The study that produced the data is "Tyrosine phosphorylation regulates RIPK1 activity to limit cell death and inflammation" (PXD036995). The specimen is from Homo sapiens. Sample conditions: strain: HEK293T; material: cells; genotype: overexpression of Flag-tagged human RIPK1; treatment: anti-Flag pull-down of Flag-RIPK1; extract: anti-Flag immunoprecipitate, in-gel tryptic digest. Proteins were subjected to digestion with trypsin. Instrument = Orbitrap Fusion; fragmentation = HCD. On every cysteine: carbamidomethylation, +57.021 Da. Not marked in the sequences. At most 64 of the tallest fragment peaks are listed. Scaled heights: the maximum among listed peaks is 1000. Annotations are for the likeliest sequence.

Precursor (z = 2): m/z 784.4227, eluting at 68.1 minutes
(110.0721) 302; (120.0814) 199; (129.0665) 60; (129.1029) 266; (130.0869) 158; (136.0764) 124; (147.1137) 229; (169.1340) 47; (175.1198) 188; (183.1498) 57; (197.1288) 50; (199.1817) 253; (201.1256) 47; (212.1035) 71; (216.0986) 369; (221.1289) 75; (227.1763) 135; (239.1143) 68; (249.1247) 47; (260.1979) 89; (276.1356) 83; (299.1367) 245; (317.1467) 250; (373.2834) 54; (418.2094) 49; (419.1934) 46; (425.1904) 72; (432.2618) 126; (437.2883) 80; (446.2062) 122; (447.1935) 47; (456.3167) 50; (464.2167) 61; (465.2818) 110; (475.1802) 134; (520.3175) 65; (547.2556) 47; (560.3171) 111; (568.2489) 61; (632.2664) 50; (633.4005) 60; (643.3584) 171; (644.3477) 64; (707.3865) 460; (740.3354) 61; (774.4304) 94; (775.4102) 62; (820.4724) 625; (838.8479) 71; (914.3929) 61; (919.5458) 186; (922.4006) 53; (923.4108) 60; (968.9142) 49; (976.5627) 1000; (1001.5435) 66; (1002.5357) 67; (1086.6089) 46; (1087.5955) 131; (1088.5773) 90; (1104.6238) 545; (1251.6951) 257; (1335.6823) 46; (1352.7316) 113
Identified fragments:
175.1198 → y1 +R
432.2618 → y4 +GSI
560.3171 → y5 +Q
707.3865 → y6 +F
820.4724 → y7 +I
919.5458 → y8 +V
976.5627 → y9 +G
1104.6238 → y10 +Q
1251.6951 → y11 +F
1352.7316 → y12 +T
216.0986 → b2 +TN
317.1467 → b3 +T
464.2167 → b4 +F
1086.6089 → y10-H2O
1087.5955 → y10-NH3
299.1367 → b3-H2O
446.2062 → b4-H2O
447.1935 → b4-NH3
632.2664 → b6-NH3
775.4102 → precursor-H2O²⁺
201.1256 → internal-SI
221.1289 → internal-TF-CO
249.1247 → internal-TF
276.1356 → internal-FQ
120.0814 → F immonium
Ranked matches: {"TNTFQGVIFQGSIR": 0.99}
PTMs: none | Elemental formula: C70H110N20O21 | Theoretical neutral mass: 1566.8154 Da | Explained intensity: 60% | Bond coverage: 10 of 13 | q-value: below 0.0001 | Neutral mass: 1566.831 Da | Order not shown by the fragments: T1-N2, G11-I13